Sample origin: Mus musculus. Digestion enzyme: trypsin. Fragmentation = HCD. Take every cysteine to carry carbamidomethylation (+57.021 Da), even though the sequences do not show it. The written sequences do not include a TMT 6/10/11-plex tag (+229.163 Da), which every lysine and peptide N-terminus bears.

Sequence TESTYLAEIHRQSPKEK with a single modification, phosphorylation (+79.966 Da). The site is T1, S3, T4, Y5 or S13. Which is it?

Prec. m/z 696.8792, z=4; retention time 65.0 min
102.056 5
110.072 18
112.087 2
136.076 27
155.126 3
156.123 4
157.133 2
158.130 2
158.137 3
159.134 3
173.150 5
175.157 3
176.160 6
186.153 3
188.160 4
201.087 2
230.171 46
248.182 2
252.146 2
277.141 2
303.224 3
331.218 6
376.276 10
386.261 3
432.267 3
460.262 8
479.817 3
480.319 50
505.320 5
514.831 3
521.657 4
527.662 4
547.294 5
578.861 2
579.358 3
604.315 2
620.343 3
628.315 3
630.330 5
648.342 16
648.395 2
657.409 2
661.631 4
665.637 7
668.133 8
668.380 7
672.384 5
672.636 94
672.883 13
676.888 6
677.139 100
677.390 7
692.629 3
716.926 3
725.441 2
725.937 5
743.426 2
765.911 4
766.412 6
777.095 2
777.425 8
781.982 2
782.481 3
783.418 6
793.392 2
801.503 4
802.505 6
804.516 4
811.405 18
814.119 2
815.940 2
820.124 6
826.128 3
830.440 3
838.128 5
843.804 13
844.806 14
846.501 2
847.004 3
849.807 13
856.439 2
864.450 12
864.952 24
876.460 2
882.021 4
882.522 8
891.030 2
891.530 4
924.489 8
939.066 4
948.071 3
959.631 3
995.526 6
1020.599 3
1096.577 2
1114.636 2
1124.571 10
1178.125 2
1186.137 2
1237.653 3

Checked against b5 at 811.405, b6 at 924.489 and b8 at 1124.571: S13 fits, no fit for Y5. Supporting ion data: b4 at 648.342, b5 at 811.405 and b8 at 1124.571. Fit: S13, not T4. S13 accounts for b4 at 648.342, b5 at 811.405 and b8 at 1124.571, which S3 cannot do. Result: site S13, TESTYLAEIHRQS(+79.97)PKEK.

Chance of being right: 99%
Matched peaks: immonium E = 102.056, immonium H = 110.072, immonium R-NH3 = 112.087, immonium Y = 136.076, tag ion = 230.171, a1 = 303.224, b1 = 331.218, y1 = 376.276, a2 = 432.267, b2 = 460.262, y4++ = 480.319, y2 = 505.320, y5-H3PO4++ = 514.831, b3 = 547.294, y6-H3PO4++ = 578.861, y6-H3PO4++ iso1 = 579.358, a4 = 620.343, b4-H2O = 630.330, b4 = 648.342, prec-H3PO4++++ = 672.384, prec-NH3++++ = 692.629, y8-H3PO4++ = 725.441, b11++ = 765.911, b11++ iso1 = 766.412, y9-H3PO4++ = 781.982, y9-H3PO4++ iso1 = 782.481, b5-H2O = 793.392, b5 = 811.405, y10-H3PO4++ = 846.501, y10-H3PO4++ iso1 = 847.004, b13-H3PO4++ = 864.450, b13-H3PO4++ iso1 = 864.952, y11-H3PO4++ = 882.021, y11-H3PO4++ iso1 = 882.522, b6 = 924.489, y4 = 959.631, b7 = 995.526, a8 = 1096.577, b8 = 1124.571, b9 = 1237.653